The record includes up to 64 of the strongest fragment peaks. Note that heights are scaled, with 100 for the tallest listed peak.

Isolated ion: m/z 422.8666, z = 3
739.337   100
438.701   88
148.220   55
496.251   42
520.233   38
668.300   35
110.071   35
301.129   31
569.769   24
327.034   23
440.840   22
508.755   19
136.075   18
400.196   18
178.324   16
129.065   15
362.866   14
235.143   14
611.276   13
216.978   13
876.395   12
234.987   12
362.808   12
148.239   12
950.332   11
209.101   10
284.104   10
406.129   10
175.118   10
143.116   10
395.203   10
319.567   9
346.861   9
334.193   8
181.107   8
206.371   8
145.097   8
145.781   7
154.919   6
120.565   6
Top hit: GAVYHAGDTGYR [99%]
Modifications: none
Molecular formula: C55H79N17O18
Monoisotopic mass: 1265.5789 Da
Cleavages seen: 9 of 11
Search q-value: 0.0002
Fragment assignments:
110.071 → imm. H
129.065 → b2
136.075 → imm. Y
175.118 → y1
181.107 → int. HA-CO
209.101 → int. HA
301.129 → int. YH
395.203 → y3
400.196 → int. VYH
438.701 → y8^2+
496.251 → y4
520.233 → y9^2+
569.769 → y10^2+
611.276 → y5
668.300 → y6
739.337 → y7
876.395 → y8

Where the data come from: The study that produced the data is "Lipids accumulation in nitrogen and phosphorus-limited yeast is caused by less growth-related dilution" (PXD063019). Species listed for the study: Yarrowia lipolytica and Rhodotorula toruloides. The sample: strain: IFO0880; material: cells; method: label-free data-dependent acquisition, Orbitrap Fusion Lumos. Protein digestion was performed with trypsin. Fragmentation: HCD.